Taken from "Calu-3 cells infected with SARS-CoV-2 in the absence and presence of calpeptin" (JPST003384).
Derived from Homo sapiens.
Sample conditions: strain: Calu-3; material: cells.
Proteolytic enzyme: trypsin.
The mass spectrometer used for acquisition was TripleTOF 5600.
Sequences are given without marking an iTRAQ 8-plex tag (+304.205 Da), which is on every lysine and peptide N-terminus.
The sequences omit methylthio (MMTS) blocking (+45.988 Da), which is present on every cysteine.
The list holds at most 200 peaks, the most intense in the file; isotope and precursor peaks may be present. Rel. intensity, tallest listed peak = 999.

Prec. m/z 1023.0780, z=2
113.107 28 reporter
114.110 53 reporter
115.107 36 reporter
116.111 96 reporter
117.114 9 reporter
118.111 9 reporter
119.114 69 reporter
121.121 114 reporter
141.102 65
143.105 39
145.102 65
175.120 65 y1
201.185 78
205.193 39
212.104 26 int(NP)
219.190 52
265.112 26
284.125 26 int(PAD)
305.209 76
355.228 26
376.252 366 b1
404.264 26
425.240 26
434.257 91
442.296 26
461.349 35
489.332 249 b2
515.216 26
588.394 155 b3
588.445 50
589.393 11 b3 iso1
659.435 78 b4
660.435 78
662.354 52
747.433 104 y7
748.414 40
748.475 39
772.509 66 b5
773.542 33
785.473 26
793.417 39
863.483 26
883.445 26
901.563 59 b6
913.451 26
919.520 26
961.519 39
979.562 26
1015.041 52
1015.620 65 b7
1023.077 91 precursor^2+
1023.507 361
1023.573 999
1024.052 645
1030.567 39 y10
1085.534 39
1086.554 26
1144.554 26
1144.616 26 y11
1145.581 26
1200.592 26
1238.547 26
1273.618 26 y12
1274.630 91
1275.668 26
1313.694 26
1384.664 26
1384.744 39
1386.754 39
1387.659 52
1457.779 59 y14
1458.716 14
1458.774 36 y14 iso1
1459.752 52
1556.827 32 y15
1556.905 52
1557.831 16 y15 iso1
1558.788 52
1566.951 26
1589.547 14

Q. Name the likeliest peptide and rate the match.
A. AIVAIENPADVSVISSR, very high

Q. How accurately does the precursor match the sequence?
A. We calculate m/z 1023.0808, so the error is -2.8 ppm.

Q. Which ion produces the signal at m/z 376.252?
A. That's b1 at m/z 376.252, in other words the first residue (A), charge 1+.

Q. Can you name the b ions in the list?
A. b1, b2, b3, b4, b5, b6 and b7.

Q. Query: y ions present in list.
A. y1, y7, y10, y11, y12, y14 and y15.